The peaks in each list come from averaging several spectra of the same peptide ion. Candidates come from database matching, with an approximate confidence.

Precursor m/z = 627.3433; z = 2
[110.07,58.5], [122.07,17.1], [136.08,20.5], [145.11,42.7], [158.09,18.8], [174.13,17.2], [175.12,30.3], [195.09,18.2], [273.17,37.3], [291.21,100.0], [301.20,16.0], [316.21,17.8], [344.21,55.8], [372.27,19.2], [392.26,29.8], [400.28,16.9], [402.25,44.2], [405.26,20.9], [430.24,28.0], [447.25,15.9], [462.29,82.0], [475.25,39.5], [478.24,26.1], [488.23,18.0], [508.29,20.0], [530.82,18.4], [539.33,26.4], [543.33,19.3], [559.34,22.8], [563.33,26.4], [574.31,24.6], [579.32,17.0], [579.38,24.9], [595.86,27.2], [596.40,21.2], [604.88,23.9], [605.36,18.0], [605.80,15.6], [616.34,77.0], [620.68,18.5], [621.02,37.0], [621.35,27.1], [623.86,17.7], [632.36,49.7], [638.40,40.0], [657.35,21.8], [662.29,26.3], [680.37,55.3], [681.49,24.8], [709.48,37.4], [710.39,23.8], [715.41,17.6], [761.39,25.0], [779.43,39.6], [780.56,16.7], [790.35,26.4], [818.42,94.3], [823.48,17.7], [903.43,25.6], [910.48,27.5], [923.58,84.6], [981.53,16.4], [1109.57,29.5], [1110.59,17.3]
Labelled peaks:
ion	m/z
y1	175.12
y5	579.32
y6	680.37
y7	779.43
y8	910.48
y9	981.53
b2	273.17
b3	344.21
b4	475.25
b5	574.31
y1-NH3	158.09
b6-H2O	657.35
a1	174.13
a3	316.21
a4	447.25
imm(Y)	136.08
intact tag	145.11
Ranking:
1. (+144.10)-GAAMVTAVAYR: 0.99
PTMs: an iTRAQ 4-plex tag on the N-terminus; Elemental formula: C52[13C]3H92N15[15N]O15S; Theoretical neutral mass: 1252.6720 Da; Share of listed intensity explained: 25%; Cleavages seen: 6 of 10

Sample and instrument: Organism(s): Plasmodium falciparum. Ions fragmented via HCD.